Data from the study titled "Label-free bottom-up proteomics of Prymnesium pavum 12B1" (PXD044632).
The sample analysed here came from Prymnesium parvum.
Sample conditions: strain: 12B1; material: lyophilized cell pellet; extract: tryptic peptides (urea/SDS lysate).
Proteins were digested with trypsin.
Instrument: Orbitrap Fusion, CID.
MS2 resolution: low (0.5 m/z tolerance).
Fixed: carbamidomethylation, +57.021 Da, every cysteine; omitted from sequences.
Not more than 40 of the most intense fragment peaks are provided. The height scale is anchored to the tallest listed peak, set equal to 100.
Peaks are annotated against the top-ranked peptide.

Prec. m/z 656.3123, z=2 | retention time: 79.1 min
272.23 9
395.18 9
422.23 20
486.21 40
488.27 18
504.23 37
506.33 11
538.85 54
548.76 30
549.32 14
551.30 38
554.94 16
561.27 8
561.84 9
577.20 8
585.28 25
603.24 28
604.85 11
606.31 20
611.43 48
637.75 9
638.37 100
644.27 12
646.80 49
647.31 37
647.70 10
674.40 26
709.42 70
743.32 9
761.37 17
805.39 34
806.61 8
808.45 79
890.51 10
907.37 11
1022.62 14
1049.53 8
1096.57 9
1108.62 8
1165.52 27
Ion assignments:
* 422.23 = y3
* 551.30 = y4
* 638.37 = y5
* 709.42 = y6
* 808.45 = y7
* 907.37 = y8
* 1022.62 = y9
* 504.23 = b5
* 603.24 = b6
* 674.40 = b7
* 761.37 = b8
* 1165.52 = b11
* 272.23 = b3-H2O
* 486.21 = b5-H2O
* 585.28 = b6-H2O
* 743.32 = b8-H2O
* 890.51 = b9 or y8-NH3
* 647.31 = prec-H2O++
Best hit: GTMDVVASEFQK
Assignment confidence: secure
Modifications: none
Elemental formula: C56H90N14O20S
Monoisotopic mass: 1310.6177 Da
Species: Prymnesium parvum
Measured neutral mass: 1310.610 Da